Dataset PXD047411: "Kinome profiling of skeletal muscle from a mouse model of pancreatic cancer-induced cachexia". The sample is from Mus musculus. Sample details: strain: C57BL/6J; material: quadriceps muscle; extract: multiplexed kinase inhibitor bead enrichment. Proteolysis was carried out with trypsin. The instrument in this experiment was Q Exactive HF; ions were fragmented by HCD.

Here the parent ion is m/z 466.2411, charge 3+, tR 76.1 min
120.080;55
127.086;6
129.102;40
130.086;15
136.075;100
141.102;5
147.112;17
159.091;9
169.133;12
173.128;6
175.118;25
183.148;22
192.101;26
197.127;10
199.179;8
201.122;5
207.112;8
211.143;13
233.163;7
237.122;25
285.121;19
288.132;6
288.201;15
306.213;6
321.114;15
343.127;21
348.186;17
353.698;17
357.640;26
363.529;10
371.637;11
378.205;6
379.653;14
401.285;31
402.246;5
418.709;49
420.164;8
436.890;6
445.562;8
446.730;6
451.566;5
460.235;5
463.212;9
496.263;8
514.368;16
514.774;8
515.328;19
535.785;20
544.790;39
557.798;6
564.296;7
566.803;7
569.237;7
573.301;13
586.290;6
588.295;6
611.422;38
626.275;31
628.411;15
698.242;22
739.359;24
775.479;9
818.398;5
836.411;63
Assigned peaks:
mz,ion
175.12,y1
288.20,y2
401.29,y3
514.37,y4
611.42,y5
306.21,y5++
566.80,y10++
378.21,y10+++
557.80,y10-H2O++
237.12,a2
460.24,prec-H2O+++
136.08,Imm-Y
Interpretation: YTPVADTPILIR with a calcium ion in place of two protons (+37.947 Da); the site is not settled
Confidence: 0.90
From protein: Nebulin (Neb, A0A571BF58)
Location: 5966-5977
Measured neutral mass: 1395.701 Da